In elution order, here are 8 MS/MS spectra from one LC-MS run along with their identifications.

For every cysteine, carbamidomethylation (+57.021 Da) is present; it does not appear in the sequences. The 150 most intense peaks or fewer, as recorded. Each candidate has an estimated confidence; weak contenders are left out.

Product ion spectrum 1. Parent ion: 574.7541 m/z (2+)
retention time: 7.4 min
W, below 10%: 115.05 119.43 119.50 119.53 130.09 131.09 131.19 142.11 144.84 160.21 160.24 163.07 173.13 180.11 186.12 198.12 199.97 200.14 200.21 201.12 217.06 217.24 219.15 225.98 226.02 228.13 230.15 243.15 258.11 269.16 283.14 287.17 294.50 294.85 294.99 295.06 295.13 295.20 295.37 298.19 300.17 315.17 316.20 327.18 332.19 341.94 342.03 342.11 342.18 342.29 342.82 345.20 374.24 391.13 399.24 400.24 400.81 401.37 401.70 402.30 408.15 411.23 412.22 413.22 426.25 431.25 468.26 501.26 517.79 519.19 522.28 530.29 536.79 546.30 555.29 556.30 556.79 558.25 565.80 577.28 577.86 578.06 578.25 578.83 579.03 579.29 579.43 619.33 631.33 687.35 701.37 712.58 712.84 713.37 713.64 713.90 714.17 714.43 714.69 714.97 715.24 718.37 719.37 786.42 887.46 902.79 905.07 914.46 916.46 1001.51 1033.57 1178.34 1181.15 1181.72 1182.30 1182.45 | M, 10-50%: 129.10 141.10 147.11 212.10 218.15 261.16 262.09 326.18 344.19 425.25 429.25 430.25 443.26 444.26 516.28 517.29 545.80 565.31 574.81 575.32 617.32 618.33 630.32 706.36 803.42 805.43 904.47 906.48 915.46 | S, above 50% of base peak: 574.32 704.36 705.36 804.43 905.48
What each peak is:
mz,ion
163.07,y2 +SG
630.32,y6
262.09,b2 +M[Oxidation]N
391.13,b3 +E
519.19,b4 +Q
Plausible peptides: {"M[Oxidation]NEQPAGK[GG]SG": "90%"}
Modifications: oxidation on M1 and a diglycine remnant of ubiquitin on K8; Theoretical neutral mass: 1147.4928 Da; Error: +0.7 ppm; Bond coverage: 4 of 9; Protein: 40S ribosomal protein S30 (A0A0F7SP60); Taxon: Phaffia rhodozyma

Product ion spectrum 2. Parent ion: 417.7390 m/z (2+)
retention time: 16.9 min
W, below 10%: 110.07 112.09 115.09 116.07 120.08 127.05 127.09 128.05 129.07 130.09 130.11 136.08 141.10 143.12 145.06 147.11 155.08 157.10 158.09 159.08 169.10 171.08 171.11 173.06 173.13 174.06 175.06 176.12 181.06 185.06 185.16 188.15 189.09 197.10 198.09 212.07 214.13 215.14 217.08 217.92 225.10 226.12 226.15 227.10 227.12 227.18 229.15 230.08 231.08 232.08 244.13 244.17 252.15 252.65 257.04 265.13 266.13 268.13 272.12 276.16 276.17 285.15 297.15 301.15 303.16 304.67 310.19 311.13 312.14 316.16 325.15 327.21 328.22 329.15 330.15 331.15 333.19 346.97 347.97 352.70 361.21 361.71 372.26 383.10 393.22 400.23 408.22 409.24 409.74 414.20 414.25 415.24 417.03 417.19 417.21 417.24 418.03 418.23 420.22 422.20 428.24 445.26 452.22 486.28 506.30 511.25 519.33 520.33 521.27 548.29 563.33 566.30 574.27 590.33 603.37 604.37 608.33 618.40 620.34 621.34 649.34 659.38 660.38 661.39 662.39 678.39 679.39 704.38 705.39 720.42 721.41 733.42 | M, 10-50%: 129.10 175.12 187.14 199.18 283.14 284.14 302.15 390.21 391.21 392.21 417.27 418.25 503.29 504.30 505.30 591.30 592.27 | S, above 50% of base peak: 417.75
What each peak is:
mz,ion
175.12,y1 +R
333.19,y3 +AS
420.22,y4 +S
521.27,y5 +T
620.34,y6 +V
733.42,y7 +L
215.14,b2 +TL
158.09,y1-NH3
316.16,y3-NH3
187.14,a2
112.09,immonium R-NH3
176.12,y1 13C
188.15,a2 13C
621.34,y6 13C
Plausible peptides: {"TLVTSASR": "90%"}
Modifications: none; Theoretical neutral mass: 833.4607 Da; Error: +3.3 ppm; Bond coverage: 6 of 7; Protein: non-specific serine/threonine protein kinase (A0A0F7SH85); Taxon: Phaffia rhodozyma

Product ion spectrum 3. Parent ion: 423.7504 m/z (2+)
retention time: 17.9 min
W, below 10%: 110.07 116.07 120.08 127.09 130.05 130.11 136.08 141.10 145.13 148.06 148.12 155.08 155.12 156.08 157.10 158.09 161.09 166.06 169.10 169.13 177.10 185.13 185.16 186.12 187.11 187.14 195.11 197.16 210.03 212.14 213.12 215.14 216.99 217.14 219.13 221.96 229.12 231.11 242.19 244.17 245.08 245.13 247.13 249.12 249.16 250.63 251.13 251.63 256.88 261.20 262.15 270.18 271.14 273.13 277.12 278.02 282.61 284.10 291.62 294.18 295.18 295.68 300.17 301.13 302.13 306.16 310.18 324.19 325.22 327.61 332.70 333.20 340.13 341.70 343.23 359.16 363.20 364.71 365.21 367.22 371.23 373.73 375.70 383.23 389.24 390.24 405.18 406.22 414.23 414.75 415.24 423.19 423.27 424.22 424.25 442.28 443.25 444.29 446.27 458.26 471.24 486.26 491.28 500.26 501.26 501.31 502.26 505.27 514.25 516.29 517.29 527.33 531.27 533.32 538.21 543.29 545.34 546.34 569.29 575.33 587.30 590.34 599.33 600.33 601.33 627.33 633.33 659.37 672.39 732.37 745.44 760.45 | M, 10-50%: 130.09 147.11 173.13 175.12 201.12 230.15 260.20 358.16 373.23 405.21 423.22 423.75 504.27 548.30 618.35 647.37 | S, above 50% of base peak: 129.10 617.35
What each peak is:
mz,ion
147.11,y1 +K
260.20,y2 +L
389.24,y3 +E
504.27,y4 +D
617.35,y5 +I
745.44,y6 +K
373.23,y6(2+)
230.15,b2 +TK
343.23,b3 +I
458.26,b4 +D
587.30,b5 +E
129.10,y1-H2O
130.09,y1-NH3
242.19,y2-H2O
371.23,y3-H2O
486.26,y4-H2O
600.33,y5-NH3
364.71,y6-NH3(2+)
212.14,b2-H2O
213.12,b2-NH3
325.22,b3-H2O
569.29,b5-H2O
414.75,parent-H2O(2+)
415.24,parent-NH3(2+)
423.75,parent(2+)
358.16,int(IDE)
471.24,int(IDEL)
130.11,y1-H2O 13C
148.12,y1 13C
261.20,y2 13C
359.16,int(IDE) 13C
365.21,y6-NH3(2+) 13C
373.73,y6(2+) 13C
390.24,y3 13C
424.25,parent(2+) 13C
505.27,y4 13C
618.35,y5 13C
Plausible peptides: {"TKIDELK": "99%"}
Modifications: none; Theoretical neutral mass: 845.4858 Da; Error: +0.5 ppm; Bond coverage: 6 of 6; Protein: Heat shock protein (A0A0F7SVV0); Taxon: Phaffia rhodozyma

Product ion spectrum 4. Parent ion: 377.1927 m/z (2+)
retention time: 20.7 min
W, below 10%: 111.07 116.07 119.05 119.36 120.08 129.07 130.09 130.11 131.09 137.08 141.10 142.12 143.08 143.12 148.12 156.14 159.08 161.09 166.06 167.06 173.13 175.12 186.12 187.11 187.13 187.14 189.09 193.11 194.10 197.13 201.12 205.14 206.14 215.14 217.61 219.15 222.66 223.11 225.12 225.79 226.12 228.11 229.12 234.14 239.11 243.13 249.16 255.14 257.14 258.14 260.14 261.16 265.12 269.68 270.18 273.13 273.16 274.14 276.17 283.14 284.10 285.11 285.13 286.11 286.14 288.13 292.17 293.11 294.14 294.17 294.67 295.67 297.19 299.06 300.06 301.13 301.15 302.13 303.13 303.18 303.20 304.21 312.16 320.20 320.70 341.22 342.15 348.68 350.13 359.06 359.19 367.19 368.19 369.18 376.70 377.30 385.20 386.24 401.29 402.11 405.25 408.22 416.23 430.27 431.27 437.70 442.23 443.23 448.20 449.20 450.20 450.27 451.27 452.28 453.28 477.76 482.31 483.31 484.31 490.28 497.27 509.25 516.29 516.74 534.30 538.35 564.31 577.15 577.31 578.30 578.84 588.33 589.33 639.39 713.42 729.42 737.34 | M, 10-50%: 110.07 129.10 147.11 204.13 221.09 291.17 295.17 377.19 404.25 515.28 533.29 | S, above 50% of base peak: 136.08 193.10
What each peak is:
mz,ion
147.11,y1 +K
204.13,y2 +G
291.17,y3 +S
404.25,y4 +L
533.29,y5 +E
348.68,y6(2+) +Y
221.09,b2 +GY
350.13,b3 +E
129.10,y1-H2O
130.09,y1-NH3
186.12,y2-H2O
187.11,y2-NH3
273.16,y3-H2O
386.24,y4-H2O
515.28,y5-H2O
193.10,a2
368.19,parent-H2O(2+)
377.19,parent(2+)
173.13,int(LS-CO)
201.12,int(LS)
215.14,int(EL-CO)
225.12,int(EL-H2O)
243.13,int(EL)
258.14,int(LSG)
265.12,int(YE-CO)
293.11,int(YE)
136.08,immonium Y
130.11,y1-H2O 13C
131.09,y1-NH3 13C
137.08,immonium Y 13C
148.12,y1 13C
187.13,y2-H2O 13C
194.10,a2 13C
205.14,y2 13C
206.14,y2 13C2
292.17,y3 13C
405.25,y4 13C
516.29,y5-H2O 13C
534.30,y5 13C
Plausible peptides: {"GYELSGK": "99%"}
Modifications: none; Theoretical neutral mass: 752.3705 Da; Error: +0.5 ppm; Bond coverage: 6 of 6; Protein: Nuclear localization sequence binding protein (A0A0F7SUG4); Taxon: Phaffia rhodozyma

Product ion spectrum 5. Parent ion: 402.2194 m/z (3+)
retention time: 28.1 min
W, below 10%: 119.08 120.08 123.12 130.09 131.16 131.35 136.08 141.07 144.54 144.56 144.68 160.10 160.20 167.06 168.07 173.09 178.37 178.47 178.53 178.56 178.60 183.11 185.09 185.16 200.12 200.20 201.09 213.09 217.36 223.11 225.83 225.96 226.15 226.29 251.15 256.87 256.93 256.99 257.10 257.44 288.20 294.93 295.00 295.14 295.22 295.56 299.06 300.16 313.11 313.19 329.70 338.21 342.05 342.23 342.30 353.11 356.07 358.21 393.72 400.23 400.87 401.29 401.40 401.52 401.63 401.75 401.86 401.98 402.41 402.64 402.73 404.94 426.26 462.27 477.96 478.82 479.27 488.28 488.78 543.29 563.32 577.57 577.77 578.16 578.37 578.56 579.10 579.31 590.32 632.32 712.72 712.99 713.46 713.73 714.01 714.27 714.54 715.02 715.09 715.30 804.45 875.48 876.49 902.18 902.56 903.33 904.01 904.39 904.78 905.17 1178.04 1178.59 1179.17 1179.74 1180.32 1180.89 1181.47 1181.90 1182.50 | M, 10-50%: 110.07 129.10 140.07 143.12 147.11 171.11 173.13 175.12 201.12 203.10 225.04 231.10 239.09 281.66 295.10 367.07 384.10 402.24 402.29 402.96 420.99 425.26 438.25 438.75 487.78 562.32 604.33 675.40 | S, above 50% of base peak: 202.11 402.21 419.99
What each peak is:
mz,ion
175.12,y1 +R
288.20,y2 +L
425.26,y3 +H
562.32,y4 +H
281.66,y4(2+)
675.40,y5 +L
338.21,y5(2+)
804.45,y6 +E
875.48,y7 +A
438.25,y7(2+)
487.78,y8(2+) +V
231.10,b2 +TE
393.72,y6-H2O(2+)
543.29,y9-H2O(2+)
213.09,b2-H2O
203.10,a2
300.16,int(EVA)
110.07,immonium H
426.26,y3 13C
438.75,y7(2+) 13C
488.28,y8(2+) 13C
488.78,y8(2+) 13C2
563.32,y4 13C
876.49,y7 13C
Plausible peptides: {"TEVAELHHLR": "99%"}
Modifications: none; Theoretical neutral mass: 1203.6360 Da; Error: +0.3 ppm; Bond coverage: 8 of 9; Protein: Spindle pole body protein (A0A0F7SFE3); Taxon: Phaffia rhodozyma

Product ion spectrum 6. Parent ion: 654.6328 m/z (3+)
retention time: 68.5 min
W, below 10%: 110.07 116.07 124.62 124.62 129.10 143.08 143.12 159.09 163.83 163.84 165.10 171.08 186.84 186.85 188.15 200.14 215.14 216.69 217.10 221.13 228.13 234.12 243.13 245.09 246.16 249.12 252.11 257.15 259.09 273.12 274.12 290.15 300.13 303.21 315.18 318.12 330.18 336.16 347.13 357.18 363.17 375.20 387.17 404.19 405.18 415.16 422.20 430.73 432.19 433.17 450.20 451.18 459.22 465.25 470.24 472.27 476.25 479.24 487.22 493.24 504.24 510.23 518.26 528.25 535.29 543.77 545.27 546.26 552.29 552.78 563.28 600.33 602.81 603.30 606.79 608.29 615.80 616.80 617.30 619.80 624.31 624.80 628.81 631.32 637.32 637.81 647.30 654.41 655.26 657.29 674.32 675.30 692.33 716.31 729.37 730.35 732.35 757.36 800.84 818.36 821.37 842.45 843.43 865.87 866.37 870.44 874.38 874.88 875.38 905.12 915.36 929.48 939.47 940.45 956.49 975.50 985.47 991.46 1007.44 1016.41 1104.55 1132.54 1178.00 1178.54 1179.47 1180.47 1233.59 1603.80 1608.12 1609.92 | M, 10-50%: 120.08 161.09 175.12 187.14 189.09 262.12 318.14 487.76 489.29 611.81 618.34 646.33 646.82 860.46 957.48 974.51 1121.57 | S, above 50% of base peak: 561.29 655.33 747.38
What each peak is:
mz,ion
175.12,y1 +R
246.16,y2 +A
915.36,y8
1016.41,y9 +T
1179.47,y10 +Y
800.84,y14(2+)
874.38,y15(2+) +F
215.14,b2 +TL
1104.55,b10
552.78,b10(2+)
865.87,y15-NH3(2+)
543.77,b10-H2O(2+)
187.14,a2
110.07,immonium H
120.08,immonium F
188.15,a2 13C
866.37,y15-NH3(2+) 13C
874.88,y15(2+) 13C
875.38,y15(2+) 13C2
1180.47,y10 13C
Plausible peptides: {"TLFGINHYTGSCSYDAR": "90%"}
Modifications: only the fixed ones; Theoretical neutral mass: 1960.8738 Da; Error: +1.4 ppm; Bond coverage: 8 of 16; Protein: chitin synthase (A0A0F7SNS8); Taxon: Phaffia rhodozyma
Likely interfering peptide: STFNLEEWKR, charge 2, m/z 655.33; its peaks: b2 189.09, y2 303.21, b3 336.16, b4 450.20, y3 489.29, b5 563.28, y4 618.34, b6 692.33, y5 747.38, b7 821.37, y6 860.46, y7 974.51, b8 1007.44, y8 1121.57

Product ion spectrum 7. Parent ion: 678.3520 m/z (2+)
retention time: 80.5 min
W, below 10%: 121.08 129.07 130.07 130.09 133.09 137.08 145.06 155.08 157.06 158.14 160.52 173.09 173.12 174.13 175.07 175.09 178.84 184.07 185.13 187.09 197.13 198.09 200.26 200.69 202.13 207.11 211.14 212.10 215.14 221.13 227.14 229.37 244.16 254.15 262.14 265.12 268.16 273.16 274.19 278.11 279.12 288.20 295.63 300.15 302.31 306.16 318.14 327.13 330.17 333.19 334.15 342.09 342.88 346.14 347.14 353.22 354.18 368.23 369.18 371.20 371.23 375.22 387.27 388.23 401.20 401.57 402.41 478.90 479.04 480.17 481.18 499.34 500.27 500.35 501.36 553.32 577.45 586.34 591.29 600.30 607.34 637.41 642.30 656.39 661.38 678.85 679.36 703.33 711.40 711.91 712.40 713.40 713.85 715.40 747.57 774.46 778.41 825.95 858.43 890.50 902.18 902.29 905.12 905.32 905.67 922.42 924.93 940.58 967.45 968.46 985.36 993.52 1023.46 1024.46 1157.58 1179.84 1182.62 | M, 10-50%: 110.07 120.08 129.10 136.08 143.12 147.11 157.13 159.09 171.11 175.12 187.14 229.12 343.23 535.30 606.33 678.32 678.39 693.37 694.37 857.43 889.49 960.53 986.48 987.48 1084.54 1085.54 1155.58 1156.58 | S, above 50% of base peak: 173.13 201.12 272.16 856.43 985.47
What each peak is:
mz,ion
175.12,y1 +R
274.19,y2 +V
388.23,y3 +N
535.30,y4 +F
606.33,y5 +A
693.37,y6 +S
856.43,y7 +Y
985.47,y8 +E
1084.54,y9 +V
1155.58,y10 +A
201.12,b2 +SL
272.16,b3 +A
371.23,b4 +V
500.27,b5 +E
371.20,y3-NH3
967.45,y8-H2O
254.15,b3-H2O
353.22,b4-H2O
173.13,a2
244.16,a3
343.23,a4
143.12,int(AV-CO)
157.13,int(LA-CO)
171.11,int(AV)
185.13,int(LA)
229.12,int(VE)
300.15,int(AVE)
120.08,immonium F
136.08,immonium Y
121.08,immonium F 13C
137.08,immonium Y 13C
158.14,int(LA-CO) 13C
174.13,a2 13C
202.13,b2 13C
273.16,b3 13C
607.34,y5 13C
694.37,y6 13C
857.43,y7 13C
858.43,y7 13C2
968.46,y8-H2O 13C
986.48,y8 13C
987.48,y8 13C2
1085.54,y9 13C
1156.58,y10 13C
1157.58,y10 13C2
Plausible peptides: {"SLAVEYSAFNVR": "99%"}
Modifications: none; Theoretical neutral mass: 1354.6881 Da; Error: +1.0 ppm; Bond coverage: 10 of 11; Protein: Sorbitol utilization protein sou2 (A0A0F7SK71); Taxon: Phaffia rhodozyma

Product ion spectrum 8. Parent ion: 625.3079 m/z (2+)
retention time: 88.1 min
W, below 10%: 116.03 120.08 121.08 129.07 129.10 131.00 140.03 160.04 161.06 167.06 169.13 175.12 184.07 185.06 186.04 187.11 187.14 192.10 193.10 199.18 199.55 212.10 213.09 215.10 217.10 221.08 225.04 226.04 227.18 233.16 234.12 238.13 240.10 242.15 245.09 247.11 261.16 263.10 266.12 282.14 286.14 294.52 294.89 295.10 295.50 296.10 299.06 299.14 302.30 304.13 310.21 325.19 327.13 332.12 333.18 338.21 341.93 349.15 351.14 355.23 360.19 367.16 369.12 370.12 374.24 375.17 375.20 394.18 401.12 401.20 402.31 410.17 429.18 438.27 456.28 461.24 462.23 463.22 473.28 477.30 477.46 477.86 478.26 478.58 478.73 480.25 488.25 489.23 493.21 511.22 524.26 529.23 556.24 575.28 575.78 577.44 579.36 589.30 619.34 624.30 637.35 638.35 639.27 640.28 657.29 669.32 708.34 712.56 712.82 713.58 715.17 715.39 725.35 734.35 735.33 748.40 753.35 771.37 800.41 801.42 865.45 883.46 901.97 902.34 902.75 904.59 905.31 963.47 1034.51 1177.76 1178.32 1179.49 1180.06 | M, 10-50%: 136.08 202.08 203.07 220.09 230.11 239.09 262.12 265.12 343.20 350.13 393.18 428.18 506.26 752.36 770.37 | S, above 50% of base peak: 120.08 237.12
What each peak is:
mz,ion
220.09,y2 +NS
367.16,y3 +F
480.25,y4 +L
265.12,b2 +TY
428.18,b3 +Y
529.23,b4 +T
657.29,b5 +Q
770.37,b6 +L
883.46,b7 +L
202.08,y2-H2O
203.07,y2-NH3
349.15,y3-H2O
350.13,y3-NH3
462.23,y4-H2O
463.22,y4-NH3
247.11,b2-H2O
410.17,b3-H2O
511.22,b4-H2O
639.27,b5-H2O
752.36,b6-H2O
865.45,b7-H2O
237.12,a2
199.18,int(LL-CO)
212.10,int(TQ-H2O)
227.18,int(LL)
230.11,int(TQ)
233.16,int(LF-CO)
234.12,int(FN-CO)
242.15,int(QL)
261.16,int(LF)
262.12,int(FN)
299.14,int(YY-CO)
325.19,int(TQL-H2O)
327.13,int(YY)
343.20,int(TQL)
355.23,int(QLL)
374.24,int(LLF)
375.17,int(YTQ-H2O)
375.20,int(LFN)
393.18,int(YTQ)
456.28,int(TQLL)
506.26,int(YTQL)
556.24,int(YYTQ)
120.08,immonium F
136.08,immonium Y
121.08,immonium F 13C
238.13,a2 13C
266.12,b2 13C
351.14,y3-NH3 13C
394.18,int(YTQ) 13C
429.18,b3 13C
640.28,b5-H2O 13C
771.37,b6 13C
Plausible peptides: {"TYYTQLLFNS": "99%"}
Modifications: none; Theoretical neutral mass: 1248.6027 Da; Error: -1.1 ppm; Bond coverage: 7 of 9; Protein: Splicing factor 3a subunit 2 (A0A0F7SHK5); Taxon: Phaffia rhodozyma

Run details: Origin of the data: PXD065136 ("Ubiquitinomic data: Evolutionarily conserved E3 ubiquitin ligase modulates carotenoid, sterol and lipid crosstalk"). The sample was taken from Phaffia rhodozyma. The sample: strain: CBS 6938; genotype: wild type; material: cells; time: 12 h culture; extract: K-ε-GG ubiquitin remnant peptide enrichment. Cleavage enzyme: trypsin. Instrument: Q Exactive HF-X, HCD.